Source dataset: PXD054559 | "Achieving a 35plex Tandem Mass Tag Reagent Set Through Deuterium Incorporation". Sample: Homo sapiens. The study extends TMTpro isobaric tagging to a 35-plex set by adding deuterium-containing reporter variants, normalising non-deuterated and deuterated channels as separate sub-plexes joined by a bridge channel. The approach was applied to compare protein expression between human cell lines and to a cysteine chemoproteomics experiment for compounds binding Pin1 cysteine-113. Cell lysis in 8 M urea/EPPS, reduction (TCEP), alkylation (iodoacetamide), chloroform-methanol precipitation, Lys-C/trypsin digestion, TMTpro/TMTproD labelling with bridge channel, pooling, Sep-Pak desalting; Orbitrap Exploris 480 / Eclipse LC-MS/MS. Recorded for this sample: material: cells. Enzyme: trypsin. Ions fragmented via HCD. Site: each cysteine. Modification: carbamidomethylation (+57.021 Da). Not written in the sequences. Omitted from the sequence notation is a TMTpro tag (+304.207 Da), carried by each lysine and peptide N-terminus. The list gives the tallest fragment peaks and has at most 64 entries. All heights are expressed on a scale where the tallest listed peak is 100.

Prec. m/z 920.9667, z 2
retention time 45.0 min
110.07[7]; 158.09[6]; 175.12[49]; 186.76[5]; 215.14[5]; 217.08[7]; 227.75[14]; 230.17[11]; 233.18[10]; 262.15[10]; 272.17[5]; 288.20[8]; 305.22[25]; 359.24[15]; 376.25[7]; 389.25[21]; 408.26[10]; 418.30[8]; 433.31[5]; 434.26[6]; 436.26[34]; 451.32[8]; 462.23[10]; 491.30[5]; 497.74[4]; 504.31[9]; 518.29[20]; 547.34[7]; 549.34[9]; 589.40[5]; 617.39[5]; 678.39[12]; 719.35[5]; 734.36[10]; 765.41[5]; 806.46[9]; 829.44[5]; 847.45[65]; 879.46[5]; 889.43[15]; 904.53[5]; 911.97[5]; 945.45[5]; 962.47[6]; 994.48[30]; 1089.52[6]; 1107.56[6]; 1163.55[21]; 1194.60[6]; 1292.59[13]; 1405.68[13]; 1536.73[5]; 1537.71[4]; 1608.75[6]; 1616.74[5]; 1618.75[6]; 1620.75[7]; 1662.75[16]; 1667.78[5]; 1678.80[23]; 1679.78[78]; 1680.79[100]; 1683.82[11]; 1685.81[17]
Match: MIESNDISEETIR, probability 99%
PTMs: only the fixed ones | Precursor error: -1.1 ppm | Explained intensity: 45% | Protein's organism: Homo sapiens | Precursor neutral mass: 1839.919 Da | Cleavage: one end was not made by the enzyme | Order not shown by the fragments: none
Ion assignments: y7 (847.45); y1 (175.12); b1 (436.26); b6 (994.48); intact tag (305.22); y3 (389.25); y10 (1163.55); y4 (518.29); y11 (1292.59); y12 (1405.68); b3 (678.39); a1 (408.26); y6 (734.36); b2 (549.34); y2 (288.20); int ES (217.08); b8 (1194.60); y8 (962.47); b7 (1107.56); y1-NH3 (158.09); y8-NH3 (945.45); b4 (765.41); y7-H2O (829.44); b5 (879.46); int TI (215.14); precursor-H2O^2 (911.97)